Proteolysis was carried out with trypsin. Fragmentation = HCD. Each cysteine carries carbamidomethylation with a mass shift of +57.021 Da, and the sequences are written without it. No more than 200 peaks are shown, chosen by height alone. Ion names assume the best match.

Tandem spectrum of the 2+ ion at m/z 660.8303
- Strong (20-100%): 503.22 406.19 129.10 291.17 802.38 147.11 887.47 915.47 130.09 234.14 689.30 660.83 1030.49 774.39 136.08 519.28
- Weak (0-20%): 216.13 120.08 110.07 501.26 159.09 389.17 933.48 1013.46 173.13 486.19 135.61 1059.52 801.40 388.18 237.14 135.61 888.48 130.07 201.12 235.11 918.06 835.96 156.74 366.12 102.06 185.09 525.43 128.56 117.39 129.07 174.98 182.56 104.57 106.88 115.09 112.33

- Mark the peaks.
  y(1)-H2O	129.10
y(1)-NH3	130.09
y(1)	147.11
imm W	159.09
y(2)-H2O	216.13
y(2)	234.14
y(3)	291.17
y(4)-H2O	388.18
y(4)-NH3	389.17
y(4)	406.19
b(5)-NH3	486.19
y(5)-H2O	501.26
b(5)	503.22
y(5)	519.28
precursor(2+)	660.83
b(6)	689.30
a(7)	774.39
b(7)	802.38
a(8)	887.47
a(8) iso1	888.48
b(8)	915.47
y(8)	933.48
b(9)-NH3	1013.46
b(9)	1030.49
y(10)-H2O	1059.52

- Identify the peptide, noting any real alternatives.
  RSGSDWILN[Deamidated]GSK (0.99)

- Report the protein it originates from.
  Long-chain specific acyl-CoA dehydrogenase, mitochondrial (Acadl, P51174), residues 190 to 201.

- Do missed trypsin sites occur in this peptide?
  1, on the C-terminal side of R1.

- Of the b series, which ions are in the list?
  b5, b6, b7, b8 and b9.